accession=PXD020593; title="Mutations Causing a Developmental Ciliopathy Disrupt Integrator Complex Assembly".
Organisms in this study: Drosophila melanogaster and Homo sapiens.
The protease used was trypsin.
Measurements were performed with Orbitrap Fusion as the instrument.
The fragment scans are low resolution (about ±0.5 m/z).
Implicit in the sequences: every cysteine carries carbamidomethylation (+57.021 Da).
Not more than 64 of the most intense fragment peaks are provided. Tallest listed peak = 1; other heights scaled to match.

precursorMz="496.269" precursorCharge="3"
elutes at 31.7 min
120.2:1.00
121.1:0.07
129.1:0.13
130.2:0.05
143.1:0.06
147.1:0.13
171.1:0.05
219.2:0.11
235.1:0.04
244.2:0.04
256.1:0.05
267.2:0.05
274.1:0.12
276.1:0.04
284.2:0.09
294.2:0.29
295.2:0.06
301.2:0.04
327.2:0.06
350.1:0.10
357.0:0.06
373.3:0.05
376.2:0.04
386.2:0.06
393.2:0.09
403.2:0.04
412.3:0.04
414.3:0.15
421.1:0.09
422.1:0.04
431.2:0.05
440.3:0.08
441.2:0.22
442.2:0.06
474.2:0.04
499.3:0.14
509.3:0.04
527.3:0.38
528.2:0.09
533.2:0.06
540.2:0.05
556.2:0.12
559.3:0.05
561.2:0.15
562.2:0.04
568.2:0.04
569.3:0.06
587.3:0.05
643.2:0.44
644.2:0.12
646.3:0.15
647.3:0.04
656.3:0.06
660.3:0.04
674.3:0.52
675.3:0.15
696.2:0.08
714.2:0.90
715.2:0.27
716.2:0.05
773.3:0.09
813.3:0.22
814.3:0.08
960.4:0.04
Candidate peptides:
#1 DKGLIFVASDFFK (prob. 99%)
Calculated monoisotopic mass: 1485.7868 Da
Bond coverage: 10 of 12
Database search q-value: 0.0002
From protein: Ctr9, isoform A (Ctr9, Q7K0X3)
Protein's organism: Drosophila melanogaster
Neutral mass: 1485.785 Da
Fragment annotation: 120.2: immonium F; 147.1: y1; 244.2: b2; 276.1: y2-H2O; 294.2: y2; 301.2: b3; 441.2: y3; 442.2: y3 M+1; 499.3: a5; 509.3: b5-H2O; 527.3: b5; 528.2: b5 M+1; 556.2: y4; 643.2: y5; 644.2: y5 M+1; 656.3: b6-H2O; 674.3: b6; 675.3: b6 M+1; 696.2: y6-H2O; 714.2: y6; 715.2: y6 M+1; 773.3: b7; 813.3: y7; 814.3: y7 M+1; 960.4: y8